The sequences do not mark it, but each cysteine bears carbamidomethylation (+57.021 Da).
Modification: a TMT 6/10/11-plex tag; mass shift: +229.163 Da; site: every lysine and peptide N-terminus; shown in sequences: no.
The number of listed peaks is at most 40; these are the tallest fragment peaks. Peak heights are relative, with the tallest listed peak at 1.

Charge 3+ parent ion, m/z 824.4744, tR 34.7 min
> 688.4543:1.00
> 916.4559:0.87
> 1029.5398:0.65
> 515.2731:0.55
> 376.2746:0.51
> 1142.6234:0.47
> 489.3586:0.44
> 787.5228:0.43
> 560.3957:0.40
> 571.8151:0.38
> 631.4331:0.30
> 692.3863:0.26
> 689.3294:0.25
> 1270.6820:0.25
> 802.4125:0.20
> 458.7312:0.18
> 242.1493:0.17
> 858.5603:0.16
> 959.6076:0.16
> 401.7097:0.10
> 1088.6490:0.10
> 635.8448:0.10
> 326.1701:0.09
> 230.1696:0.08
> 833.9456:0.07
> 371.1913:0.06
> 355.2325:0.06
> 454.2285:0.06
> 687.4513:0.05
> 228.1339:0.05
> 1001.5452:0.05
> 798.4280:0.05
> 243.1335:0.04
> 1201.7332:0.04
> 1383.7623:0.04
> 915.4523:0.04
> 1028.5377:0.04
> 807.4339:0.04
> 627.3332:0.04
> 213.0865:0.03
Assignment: AGESDINILQLETAVGAAIK
Reliability: 0.99
Mods: only the fixed ones | Explained intensity: 77% | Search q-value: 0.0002 | Organism: Chaetomium thermophilum | Residues whose order the peaks leave open: A1-D5
Fragment assignments:
376.27	y1+
489.36	y2+
560.40	y3+
631.43	y4+
688.45	y5+
787.52	y6+
858.56	y7+
959.61	y8+
1088.65	y9+
1201.73	y10+
689.33	b5+
802.41	b6+
916.46	b7+
1029.54	b8+
1142.62	b9+
1270.68	b10+
1383.76	b11+
1001.55	a8+
228.13	internal IN
242.15	internal LQ
243.13	internal LE
355.23	internal ILQ
371.19	internal QLE
230.17	cleaved tag

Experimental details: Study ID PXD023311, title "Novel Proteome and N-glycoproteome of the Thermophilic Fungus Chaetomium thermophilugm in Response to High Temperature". Species: Thermochaetoides thermophila. The sample: strain: CGMCC 3.17990; material: mycelium; medium: CCM medium; time: 3 days growth; temperature: 30, 50 and 55 °C mixed in one TMT set; fraction: 3. Peptides were produced with trypsin as the protease. Instrument and fragmentation method: Q Exactive Plus, HCD.